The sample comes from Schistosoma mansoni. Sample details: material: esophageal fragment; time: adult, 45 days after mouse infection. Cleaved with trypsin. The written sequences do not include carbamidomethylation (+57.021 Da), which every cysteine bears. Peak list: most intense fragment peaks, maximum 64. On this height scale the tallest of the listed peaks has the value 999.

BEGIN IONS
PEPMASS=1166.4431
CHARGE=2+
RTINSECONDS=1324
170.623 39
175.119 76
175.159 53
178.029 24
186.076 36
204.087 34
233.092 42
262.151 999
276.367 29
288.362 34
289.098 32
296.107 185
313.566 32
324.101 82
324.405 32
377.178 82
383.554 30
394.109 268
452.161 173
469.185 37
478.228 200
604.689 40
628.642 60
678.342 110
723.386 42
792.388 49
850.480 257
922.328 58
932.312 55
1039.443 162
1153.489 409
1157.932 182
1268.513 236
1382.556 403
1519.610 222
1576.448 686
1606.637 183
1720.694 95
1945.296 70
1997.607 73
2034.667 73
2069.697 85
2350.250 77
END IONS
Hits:
#1 CYQCNSHNDNSCNSITDSR - near certain, 99%
PTMs: only the fixed ones; Precursor error: +0.8 ppm; Cleavages seen: 15 of 18; Observed mass: 2330.872 Da; Order not shown by the fragments: C1-Y2, S11-C12, S14-I15
Fragment assignments: 175.119: y1; 262.151: y2; 289.098: int QC; 296.107: a2; 324.101: b2; 377.178: y3; 452.161: b3; 478.228: y4; 678.342: y6; 792.388: y7; 932.312: b7-H2O; 1039.443: y9; 1153.489: y10; 1157.932: precursor-NH3++; 1268.513: y11; 1382.556: y12; 1519.610: y13; 1606.637: y14; 1720.694: y15